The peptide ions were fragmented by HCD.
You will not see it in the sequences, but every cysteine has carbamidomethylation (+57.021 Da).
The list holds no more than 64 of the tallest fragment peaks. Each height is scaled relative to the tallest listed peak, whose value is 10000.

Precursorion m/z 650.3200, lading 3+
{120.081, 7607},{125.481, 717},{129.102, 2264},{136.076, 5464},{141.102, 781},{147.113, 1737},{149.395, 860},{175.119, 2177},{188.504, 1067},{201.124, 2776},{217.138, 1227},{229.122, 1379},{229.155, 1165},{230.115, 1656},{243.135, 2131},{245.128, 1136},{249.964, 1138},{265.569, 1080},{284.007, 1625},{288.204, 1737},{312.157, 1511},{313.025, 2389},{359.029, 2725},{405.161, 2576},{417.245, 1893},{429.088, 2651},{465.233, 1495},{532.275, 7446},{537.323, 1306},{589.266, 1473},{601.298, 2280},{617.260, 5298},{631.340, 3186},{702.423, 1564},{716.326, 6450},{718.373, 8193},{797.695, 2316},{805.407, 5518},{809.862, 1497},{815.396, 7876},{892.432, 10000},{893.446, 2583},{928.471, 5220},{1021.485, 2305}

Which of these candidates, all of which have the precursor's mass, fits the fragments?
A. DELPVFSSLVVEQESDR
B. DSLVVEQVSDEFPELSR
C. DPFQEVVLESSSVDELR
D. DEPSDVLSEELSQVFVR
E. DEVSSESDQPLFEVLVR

C, namely DPFQEVVLESSSVDELR.

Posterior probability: 0.99
Identified fragments:
immonium F 120.081
y(1) 175.119
int. LE 243.135
int. PF 245.128
y(2) 288.204
y(3) 417.245
y(4) 532.275
a(5) 589.266
int. PFQEV 601.298
b(5) 617.260
y(5) 631.340
b(6) 716.326
y(6) 718.373
y(7) 805.407
b(7) 815.396
y(8) 892.432
b(8) 928.471
y(9) 1021.485